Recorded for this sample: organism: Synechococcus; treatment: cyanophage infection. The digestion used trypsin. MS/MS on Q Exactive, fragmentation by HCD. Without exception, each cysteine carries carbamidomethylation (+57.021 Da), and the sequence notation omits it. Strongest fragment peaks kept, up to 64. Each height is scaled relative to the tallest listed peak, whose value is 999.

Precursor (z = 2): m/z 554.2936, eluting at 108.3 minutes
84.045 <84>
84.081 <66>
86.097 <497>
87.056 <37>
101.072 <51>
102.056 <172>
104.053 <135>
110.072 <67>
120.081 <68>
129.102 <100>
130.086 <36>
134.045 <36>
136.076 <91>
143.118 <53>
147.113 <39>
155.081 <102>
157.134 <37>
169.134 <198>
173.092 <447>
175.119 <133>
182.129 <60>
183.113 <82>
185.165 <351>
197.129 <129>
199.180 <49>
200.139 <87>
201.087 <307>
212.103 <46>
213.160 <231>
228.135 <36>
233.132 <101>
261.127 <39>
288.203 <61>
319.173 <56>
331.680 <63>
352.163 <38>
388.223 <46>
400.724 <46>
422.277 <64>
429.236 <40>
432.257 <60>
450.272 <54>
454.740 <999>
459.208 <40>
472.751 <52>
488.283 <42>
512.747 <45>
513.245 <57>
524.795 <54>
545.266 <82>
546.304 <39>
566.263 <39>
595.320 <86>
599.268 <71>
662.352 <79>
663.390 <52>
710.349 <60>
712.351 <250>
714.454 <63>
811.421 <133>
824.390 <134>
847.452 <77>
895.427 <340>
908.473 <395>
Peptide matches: {"VLANDYLSGR": "very strong, 99%"}
Modifications: none
Chemical formula: C48H78N14O16
Theoretical neutral mass: 1106.5720 Da
Mass error: +0.6 ppm
Matched intensity: 27%
Bond coverage: 7 of 9
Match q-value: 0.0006
Residues the ladder does not order: V1-L2, S8-G9
Peaks accounted for: 175.119 (y1) | 319.173 (y3) | 432.257 (y4) | 595.320 (y5) | 710.349 (y6) | 824.390 (y7) | 895.427 (y8) | 213.160 (b2) | 185.165 (a2) | 86.097 (L/I immonium) | 87.056 (N immonium) | 136.076 (Y immonium)